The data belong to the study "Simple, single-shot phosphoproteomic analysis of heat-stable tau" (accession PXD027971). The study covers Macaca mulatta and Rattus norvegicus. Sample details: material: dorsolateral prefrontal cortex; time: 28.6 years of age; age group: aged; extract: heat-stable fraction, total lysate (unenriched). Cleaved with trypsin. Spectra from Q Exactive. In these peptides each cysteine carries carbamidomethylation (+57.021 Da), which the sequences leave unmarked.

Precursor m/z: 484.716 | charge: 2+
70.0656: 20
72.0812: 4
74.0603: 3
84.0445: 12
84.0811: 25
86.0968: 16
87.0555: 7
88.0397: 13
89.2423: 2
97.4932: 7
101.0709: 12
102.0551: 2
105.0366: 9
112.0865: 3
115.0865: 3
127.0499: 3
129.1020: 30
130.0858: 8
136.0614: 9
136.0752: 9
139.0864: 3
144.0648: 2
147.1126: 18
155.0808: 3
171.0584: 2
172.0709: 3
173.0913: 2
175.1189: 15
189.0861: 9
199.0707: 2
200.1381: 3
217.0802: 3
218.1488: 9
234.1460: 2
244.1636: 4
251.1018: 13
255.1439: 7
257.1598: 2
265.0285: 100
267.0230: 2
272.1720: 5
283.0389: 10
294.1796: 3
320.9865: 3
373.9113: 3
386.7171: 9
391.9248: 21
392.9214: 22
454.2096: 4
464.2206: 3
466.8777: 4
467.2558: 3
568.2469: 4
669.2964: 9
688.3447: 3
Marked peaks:
74.0603 immonium T
84.0445 immonium Q-NH3
84.0811 immonium K-NH3
87.0555 a1
101.0709 immonium Q
129.1020 y1-H2O
130.0858 y1-NH3
147.1126 y1
172.0709 b2
294.1796 y2
454.2096 y3
568.2469 y4
669.2964 y5
Candidate: NGQTNCFK (confidence 90%)
Modifications: only the fixed ones
Formula: C39H61N13O14S
Calculated monoisotopic mass: 967.4182 Da
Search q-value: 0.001
Taxon: Macaca mulatta
Neutral mass: 967.417 Da
Stretches of unproven order: N1-G2